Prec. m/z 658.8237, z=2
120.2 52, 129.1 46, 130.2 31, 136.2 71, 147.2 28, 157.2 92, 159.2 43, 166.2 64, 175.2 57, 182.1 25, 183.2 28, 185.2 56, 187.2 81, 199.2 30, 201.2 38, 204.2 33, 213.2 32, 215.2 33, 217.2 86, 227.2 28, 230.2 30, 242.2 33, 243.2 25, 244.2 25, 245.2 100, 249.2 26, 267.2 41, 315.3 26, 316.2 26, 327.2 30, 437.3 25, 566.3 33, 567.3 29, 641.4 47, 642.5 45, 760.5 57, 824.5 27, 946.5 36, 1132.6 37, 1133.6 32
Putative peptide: AIGEWGHEYVR
Confidence: 99%
Formula: C60H85N17O17
Calculated monoisotopic mass: 1315.6309 Da
Share of listed intensity explained: 34%
Protein: 26S proteasome non-ATPase regulatory subunit 2 (409475, A0A7M7RCJ6)
Specificity: one end was not made by the enzyme
Residues whose order the peaks leave open: A1-I2, G6-H7, Y9-V10
Assigned peaks: 136.2 is imm(Y), 157.2 is a2 or y1-H2O, 159.2 is imm(W), 175.2 is y1, 185.2 is b2, 242.2 is b3, 437.3 is y3, 566.3 is y4, 760.5 is y6, 946.5 is y7, 1132.6 is y9, 1133.6 is y9 M+1

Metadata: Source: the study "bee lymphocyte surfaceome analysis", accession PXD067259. The biological source of the sample is Apis mellifera. Sample details: material: hemocytes; extract: cell-surface tryptic shaving peptides. Digestion of the proteins employed trypsin. Peptides were fragmented with HCD and the spectra were recorded on Orbitrap Exploris 240. Low-resolution MS/MS; allow 0.5 m/z on fragment masses.